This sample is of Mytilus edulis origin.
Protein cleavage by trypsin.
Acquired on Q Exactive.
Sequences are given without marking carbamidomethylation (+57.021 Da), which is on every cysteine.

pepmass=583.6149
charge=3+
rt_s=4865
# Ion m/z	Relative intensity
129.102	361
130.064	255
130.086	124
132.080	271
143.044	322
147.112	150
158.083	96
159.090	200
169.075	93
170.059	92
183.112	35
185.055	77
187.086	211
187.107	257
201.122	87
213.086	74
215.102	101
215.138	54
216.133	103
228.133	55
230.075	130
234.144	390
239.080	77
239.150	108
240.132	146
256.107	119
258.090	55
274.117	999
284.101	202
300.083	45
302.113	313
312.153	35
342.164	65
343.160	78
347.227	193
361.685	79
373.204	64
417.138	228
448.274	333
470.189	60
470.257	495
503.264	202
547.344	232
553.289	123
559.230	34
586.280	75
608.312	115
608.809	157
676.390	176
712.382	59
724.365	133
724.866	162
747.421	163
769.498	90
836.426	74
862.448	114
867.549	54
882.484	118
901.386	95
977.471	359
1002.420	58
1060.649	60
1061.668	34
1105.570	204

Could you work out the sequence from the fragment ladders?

The precursor sits at m/z 583.6149 with charge 3+, so the neutral mass is 1747.823 Da.

y ladder from the C-terminus, baseline water + proton = 19.018:
y1 147.112: +128.094 = K
y2 234.144: +87.032 = S
y3 347.227: +113.083 = L/I
y4 448.274: +101.047 = T
y5 547.344: +99.070 = V
y6 676.390: +129.046 = E
y7 747.421: +71.031 = A
y8 862.448: +115.027 = D
y9 977.471: +115.023 = D
y10 1105.570: +128.099 = K
The last y ion falls 643.26 short of MH+, which corresponds to a gap, not read here

b ions: N-terminus first, starting mass one proton (1.007):
b2 302.113: +301.106 = a gap that could be D + W
b3 417.138: +115.025 = D
b ion 1002.420: +585.282 = a gap, not read here

Across the two ladders, b 417.138 to the complement of y 1105.570: 227.13 = a gap that could be A + R, or L/I + N, or Q + V

Together the steps give (301.106 Da)D(227.13 Da)KDDAEVTLSK, with each open stretch written as its mass. L is written for L/I.

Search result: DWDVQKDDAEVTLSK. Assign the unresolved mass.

- DW: calculated 301.106, observed 301.106
- VQ: calculated 227.127, observed 227.13
The peptide's calculated mass is 1747.826 Da.

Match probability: 0.99
Assignments:
y1-H2O 129.102
y1-NH3 130.086
y1 147.112
W immonium 159.090
internal-VT-H2O 183.112
internal-DV-CO 187.107
internal-VT 201.122
internal-DV 215.102
internal-TL 215.138
y2-H2O 216.133
internal-VQ 228.133
y2 234.144
a2 274.117
b2-H2O 284.101
b2 302.113
internal-DVQ 343.160
y3 347.227
b3 417.138
y4 448.274
y5 547.344
y10++ 553.289
y11-H2O++ 608.312
y11-NH3++ 608.809
y6 676.390
y13++ 724.365
y13++ M+1 724.866
y7 747.421
y8 862.448
y9 977.471
b8 1002.420
y10 1105.570